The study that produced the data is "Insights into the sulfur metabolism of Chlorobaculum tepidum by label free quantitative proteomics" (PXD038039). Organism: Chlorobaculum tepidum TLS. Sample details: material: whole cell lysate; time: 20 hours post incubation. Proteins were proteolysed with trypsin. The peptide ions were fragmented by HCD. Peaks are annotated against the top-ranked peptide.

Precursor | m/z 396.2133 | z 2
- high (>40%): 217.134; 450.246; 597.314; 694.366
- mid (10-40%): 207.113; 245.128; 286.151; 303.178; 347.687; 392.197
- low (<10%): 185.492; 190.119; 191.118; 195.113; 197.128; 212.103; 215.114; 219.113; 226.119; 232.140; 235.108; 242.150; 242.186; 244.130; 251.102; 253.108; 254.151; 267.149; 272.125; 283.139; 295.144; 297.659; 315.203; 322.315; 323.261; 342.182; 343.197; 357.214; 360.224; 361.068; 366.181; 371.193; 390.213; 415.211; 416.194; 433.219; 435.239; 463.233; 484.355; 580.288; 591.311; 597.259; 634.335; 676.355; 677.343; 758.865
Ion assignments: 232.14 (y2 +GR) | 303.18 (y3 +A) | 450.25 (y4 +F) | 597.31 (y5 +F) | 694.37 (y6 +P) | 347.69 (y6²⁺) | 195.11 (b2 +PP) | 342.18 (b3 +F) | 215.11 (y2-NH3) | 286.15 (y3-NH3) | 433.22 (y4-NH3) | 580.29 (y5-NH3) | 677.34 (y6-NH3) | 191.12 (internal FA-CO) | 217.13 (internal PF-CO) | 219.11 (internal FA) | 245.13 (internal PF) | 267.15 (internal FF-CO) | 295.14 (internal FF) | 366.18 (internal FFA) | 392.20 (internal PFF) | 463.23 (internal PFFA)
Candidate: PPFFAGR
Match probability: 99%
Modifications: none
Theoretical neutral mass: 790.4126 Da
Cleavages seen: 5 of 6
Source protein: Exopolyphosphatase, putative (CT0099, Q8KG69)
Protein's organism: Chlorobaculum tepidum
Neutral mass: 790.412 Da
Termini: one end was not made by the enzyme
Residues the ladder does not order: G6-R7